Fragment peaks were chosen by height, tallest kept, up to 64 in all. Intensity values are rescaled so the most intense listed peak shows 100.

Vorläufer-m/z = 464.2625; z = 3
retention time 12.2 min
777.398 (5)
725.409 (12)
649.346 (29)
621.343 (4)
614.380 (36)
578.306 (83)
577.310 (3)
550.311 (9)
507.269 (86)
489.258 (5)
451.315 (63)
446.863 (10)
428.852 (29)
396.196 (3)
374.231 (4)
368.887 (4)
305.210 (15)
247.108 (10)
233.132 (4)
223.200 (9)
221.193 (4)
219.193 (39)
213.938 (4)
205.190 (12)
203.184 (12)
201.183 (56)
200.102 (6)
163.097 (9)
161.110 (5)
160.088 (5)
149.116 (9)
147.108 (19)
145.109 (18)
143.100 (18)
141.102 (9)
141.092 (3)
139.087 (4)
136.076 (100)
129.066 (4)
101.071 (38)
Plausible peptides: {"(itraq8)-SDAAQYK(itraq8)": "high, 99%"}
Mods: an iTRAQ 8-plex tag on the N-terminus and an iTRAQ 8-plex tag on K7
Molecular formula: C47[13C]14H99N15[15N]2O19
Explained intensity: 62%
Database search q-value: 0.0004
Organism: Acanthochromis polyacanthus
Measured neutral mass: 1389.766 Da
Order not shown by the fragments: S1-D2
Explained peaks:
451.315: y1
614.380: y2
507.269: b2
578.306: b3
649.346: b4
777.398: b5
725.409: y3-NH3
489.258: b2-H2O
550.311: a3
621.343: a4
200.102: AQ internal
101.071: imm(Q)
136.076: imm(Y)
305.210: intact tag

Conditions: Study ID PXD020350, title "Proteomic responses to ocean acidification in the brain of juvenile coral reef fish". The material is from Acanthochromis polyacanthus. Experimental condition: material: whole brain; time: juvenile, 5 weeks old; extract: protein, tryptic peptides, SCX fractionated; mixed channels: control and elevated CO2 (short-term, long-term, inter-generational) for sensitive and tolerant parental phenotypes. The digestion used trypsin. Measurements were performed with Q Exactive HF as the instrument.